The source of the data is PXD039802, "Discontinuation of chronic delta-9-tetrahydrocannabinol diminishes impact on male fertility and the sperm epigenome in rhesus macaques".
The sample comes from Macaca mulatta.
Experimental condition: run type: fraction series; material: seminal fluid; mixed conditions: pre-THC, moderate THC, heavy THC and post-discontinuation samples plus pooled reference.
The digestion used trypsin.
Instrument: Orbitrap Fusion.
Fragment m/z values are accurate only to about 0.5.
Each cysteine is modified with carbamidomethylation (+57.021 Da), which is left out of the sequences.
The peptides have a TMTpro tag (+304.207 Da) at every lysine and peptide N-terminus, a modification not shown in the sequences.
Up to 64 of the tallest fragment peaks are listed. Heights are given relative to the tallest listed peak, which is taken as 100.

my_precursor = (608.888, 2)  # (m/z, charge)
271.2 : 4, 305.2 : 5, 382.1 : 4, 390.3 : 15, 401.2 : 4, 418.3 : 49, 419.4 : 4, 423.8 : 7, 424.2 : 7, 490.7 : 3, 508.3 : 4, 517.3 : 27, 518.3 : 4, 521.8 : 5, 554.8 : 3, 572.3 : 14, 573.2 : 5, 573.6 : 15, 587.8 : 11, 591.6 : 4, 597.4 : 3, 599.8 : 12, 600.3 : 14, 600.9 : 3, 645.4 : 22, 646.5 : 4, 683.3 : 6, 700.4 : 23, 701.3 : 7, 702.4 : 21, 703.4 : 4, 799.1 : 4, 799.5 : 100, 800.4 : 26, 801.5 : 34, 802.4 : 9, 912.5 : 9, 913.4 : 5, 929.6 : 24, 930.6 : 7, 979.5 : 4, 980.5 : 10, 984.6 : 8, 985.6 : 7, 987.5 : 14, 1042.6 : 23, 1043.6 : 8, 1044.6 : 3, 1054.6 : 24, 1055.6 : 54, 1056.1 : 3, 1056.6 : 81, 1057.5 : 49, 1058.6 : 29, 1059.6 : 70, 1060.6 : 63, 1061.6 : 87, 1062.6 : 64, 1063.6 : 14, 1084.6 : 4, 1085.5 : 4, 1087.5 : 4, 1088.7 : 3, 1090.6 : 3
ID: IVQGVQLR
Confidence in the match: 99%
PTMs: only the fixed ones
Molecular formula: C48[13C]7H98N14[15N]2O14
Cleavages seen: 7 of 7
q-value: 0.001
Precursor neutral mass: 1215.761 Da
Order not shown by the fragments: none
Assignments:
271.2: y2-17
390.3: a1
418.3: b1
419.4: b1+i
517.3: b2
518.3: b2+i
572.3: y5
573.2: y5+i
599.8: precursor-18^2
645.4: b3
646.5: b3+i
683.3: y6-17
700.4: y6
701.3: y6+i
702.4: b4
703.4: b4+i
799.5: y7
800.4: y7+i
801.5: b5
802.4: b5+i
912.5: b6-17
913.4: b6-17+i
929.6: b6
930.6: b6+i
1042.6: b7
1043.6: b7+i